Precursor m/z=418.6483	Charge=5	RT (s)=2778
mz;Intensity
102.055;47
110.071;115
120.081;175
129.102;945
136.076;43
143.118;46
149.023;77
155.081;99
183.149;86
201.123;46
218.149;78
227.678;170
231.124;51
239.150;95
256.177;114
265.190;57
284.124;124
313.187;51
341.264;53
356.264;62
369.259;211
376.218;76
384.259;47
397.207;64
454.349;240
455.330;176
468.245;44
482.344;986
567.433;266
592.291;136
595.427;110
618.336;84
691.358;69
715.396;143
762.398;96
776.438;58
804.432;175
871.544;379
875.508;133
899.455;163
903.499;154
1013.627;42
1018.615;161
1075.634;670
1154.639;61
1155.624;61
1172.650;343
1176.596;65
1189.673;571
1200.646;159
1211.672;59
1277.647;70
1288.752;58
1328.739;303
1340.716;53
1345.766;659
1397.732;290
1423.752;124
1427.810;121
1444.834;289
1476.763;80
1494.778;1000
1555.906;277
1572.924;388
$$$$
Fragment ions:
1494.778: y15
482.344: b4
1397.732: y14
567.433: a5
454.349: a4
369.259: b3
120.081: b2-NH3(2+)
804.432: y16(2+)
899.455: y9
592.291: y6
284.124: int. PGE
110.071: immonium H
256.177: b2
595.427: b5
762.398: y8
239.150: b2-NH3
1476.763: y15-H2O
218.149: y2
376.218: y4
691.358: y7
397.207: int. LPGE
1211.672: y12
1340.716: y13
341.264: a3
102.055: immonium E
201.123: y2-NH3
468.245: int. PGELA
Ranking:
#1 VRLLLPGELAKHAVSEGTKA (0.99)
Molecular formula: C93H161N27O27
Calculated mass: 2088.2055 Da
Error: -0.2 ppm
Explained intensity: 41%
Bonds covered: 13 of 19
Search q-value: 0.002
Order not shown by the fragments: V1-R2, L9-K11, S15-E16, G17-T18, K19-A20

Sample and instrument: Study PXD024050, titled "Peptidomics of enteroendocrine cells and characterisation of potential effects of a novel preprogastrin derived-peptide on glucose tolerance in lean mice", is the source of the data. The sample comes from Mus musculus. Undigested sample; no protease applied. Measured on Q Exactive.